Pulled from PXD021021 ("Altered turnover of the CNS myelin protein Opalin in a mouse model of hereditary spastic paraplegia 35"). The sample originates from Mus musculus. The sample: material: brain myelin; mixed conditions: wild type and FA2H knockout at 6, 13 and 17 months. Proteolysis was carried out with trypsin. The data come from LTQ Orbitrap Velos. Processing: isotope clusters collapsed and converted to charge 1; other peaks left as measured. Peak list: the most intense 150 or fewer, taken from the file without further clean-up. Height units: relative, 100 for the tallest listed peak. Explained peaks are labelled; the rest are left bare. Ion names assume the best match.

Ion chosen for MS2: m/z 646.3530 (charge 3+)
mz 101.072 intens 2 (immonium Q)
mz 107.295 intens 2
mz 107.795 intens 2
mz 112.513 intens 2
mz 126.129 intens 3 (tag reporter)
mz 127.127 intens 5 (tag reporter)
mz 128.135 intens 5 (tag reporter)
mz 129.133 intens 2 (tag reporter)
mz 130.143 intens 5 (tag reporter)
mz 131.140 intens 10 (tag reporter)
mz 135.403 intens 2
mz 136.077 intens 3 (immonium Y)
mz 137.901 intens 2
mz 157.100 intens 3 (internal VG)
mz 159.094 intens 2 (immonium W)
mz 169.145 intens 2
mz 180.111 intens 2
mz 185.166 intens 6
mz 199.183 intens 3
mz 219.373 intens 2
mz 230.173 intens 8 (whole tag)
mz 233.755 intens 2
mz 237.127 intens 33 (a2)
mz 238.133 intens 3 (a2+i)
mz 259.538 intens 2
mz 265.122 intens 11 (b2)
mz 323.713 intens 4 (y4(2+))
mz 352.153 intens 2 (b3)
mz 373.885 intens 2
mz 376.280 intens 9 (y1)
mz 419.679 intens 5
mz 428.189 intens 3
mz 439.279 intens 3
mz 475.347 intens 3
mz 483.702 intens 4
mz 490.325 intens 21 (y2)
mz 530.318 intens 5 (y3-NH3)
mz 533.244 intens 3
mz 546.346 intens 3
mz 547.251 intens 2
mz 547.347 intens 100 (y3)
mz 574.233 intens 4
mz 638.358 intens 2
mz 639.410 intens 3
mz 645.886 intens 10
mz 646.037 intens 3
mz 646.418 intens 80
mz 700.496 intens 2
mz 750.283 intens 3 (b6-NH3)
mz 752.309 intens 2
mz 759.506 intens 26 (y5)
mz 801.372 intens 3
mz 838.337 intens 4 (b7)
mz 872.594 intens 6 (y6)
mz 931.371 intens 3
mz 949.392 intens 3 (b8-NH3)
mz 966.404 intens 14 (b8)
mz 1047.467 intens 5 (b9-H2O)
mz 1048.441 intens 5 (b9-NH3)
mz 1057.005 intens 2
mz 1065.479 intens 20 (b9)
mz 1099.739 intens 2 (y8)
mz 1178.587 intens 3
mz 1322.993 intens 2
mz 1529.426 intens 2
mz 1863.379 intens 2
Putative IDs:
1) TYSWDNAQVILVGNK(+229.16) (0.45)
2) TYSWDNAQVLLVGNK(+229.16) (0.45)
Leucine and isoleucine cannot be told apart here.
Measured neutral mass: 1936.037 Da